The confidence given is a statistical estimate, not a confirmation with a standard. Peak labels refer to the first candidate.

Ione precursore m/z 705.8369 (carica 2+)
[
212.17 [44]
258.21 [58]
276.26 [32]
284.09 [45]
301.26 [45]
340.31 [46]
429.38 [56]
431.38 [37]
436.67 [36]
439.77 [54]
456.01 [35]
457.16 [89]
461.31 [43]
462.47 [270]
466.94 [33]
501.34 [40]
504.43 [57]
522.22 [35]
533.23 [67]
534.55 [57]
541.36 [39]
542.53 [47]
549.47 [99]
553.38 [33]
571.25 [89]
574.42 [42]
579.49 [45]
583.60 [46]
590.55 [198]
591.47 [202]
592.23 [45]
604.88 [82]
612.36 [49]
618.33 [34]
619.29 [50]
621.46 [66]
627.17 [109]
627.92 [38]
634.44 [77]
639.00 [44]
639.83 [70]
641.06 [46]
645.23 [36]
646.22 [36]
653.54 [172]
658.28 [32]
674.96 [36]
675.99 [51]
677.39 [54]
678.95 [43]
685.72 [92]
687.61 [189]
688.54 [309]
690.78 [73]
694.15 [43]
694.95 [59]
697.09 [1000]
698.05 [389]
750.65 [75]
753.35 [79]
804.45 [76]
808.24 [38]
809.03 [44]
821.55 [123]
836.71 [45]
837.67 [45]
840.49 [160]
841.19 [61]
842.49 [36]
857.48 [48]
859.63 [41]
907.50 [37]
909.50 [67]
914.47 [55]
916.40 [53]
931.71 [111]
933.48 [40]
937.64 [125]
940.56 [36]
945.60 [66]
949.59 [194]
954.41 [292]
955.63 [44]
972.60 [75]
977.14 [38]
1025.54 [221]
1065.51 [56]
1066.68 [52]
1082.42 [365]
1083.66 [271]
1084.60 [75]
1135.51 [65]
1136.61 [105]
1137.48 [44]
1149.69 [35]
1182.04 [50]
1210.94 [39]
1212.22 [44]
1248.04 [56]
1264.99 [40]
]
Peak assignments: y2 276.26, y3 462.47, y4 590.55, y5 753.35, y6 840.49, y7 954.41, y8 1025.54, y9 1082.42, y10^2+ 591.47, y11^2+ 627.17, b6 457.16, b7 571.25, b8 658.28, b9 821.55, b10 949.59, b11 1135.51, y2-H2O 258.21, y9-NH3 1065.51, b3-H2O 212.17, b7-H2O 553.38, b9-NH3 804.45, a4 301.26, p-H2O^2+ 697.09
Peptide matches:
#1 GTAVGANSYQWEK | 0.99
Mass error: +1.2 ppm | Share of listed intensity explained: 43% | Backbone bonds with an ion: 10 of 12 | Measured neutral mass: 1409.659 Da | Stretches of unproven order: G1-T2, E12-K13

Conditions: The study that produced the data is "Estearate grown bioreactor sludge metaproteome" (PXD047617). Sample details: organism: bioreactor sludge metagenome; material: anaerobic bioreactor sludge; extract: SDS-PAGE gel fraction, trypsin digest; method: nanoLC-MS/MS, LTQ-Orbitrap. The protease here was trypsin. Fragmentation = CID. Fragments were measured at unit resolution, so match them within 0.5 m/z.